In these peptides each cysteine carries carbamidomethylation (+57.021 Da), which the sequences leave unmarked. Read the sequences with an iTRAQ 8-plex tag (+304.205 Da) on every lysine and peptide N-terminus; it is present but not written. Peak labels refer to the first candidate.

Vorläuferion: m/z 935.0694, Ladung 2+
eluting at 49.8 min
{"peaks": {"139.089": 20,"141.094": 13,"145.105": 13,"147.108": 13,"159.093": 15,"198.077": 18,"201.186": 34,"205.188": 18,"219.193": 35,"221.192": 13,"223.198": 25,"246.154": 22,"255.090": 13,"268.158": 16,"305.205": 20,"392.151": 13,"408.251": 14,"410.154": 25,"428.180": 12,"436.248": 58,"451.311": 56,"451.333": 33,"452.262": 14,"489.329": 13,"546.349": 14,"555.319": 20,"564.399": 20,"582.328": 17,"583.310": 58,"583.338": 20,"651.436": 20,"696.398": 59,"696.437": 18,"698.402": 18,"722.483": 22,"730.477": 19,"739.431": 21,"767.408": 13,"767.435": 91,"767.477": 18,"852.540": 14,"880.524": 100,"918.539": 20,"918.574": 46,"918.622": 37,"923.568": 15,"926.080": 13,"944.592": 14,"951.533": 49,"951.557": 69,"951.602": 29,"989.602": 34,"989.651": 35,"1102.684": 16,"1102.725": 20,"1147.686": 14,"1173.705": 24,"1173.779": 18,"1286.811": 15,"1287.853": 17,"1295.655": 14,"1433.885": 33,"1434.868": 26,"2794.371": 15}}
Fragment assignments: 408.251 is a1+; 436.248 is b1+; 451.311 is y1+; 555.319 is a2+; 564.399 is y2+; 583.310 is b2+; 651.436 is y3+; 696.398 is b3+; 722.483 is y4+; 767.435 is b4+; 880.524 is b5+; 918.574 is y6+; 923.568 is a6+; 926.080 is precursor-H2O++; 951.557 is b6+; 1102.725 is y8+; 1147.686 is b8+; 1286.811 is y10+; 1433.885 is y11+
Best match: MFLALAPVASIK
Confidence: confident, 99%
Other contenders: none close
Calculated mass: 1868.1419 Da
Precursor mass error: -9.4 ppm
Bonds covered: 10 of 11
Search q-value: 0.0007
Protein: Lipase A, lysosomal acid type (LIPA, A0ABI7WC50)
Protein positions: 322-333
Stretches of unproven order: P7-V8

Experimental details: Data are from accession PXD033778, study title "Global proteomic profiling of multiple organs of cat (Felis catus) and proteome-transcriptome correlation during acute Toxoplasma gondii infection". This one is from Felis catus. The sample: time: 7 days post-infection. The digest was prepared with trypsin. Which instrument? TripleTOF 5600.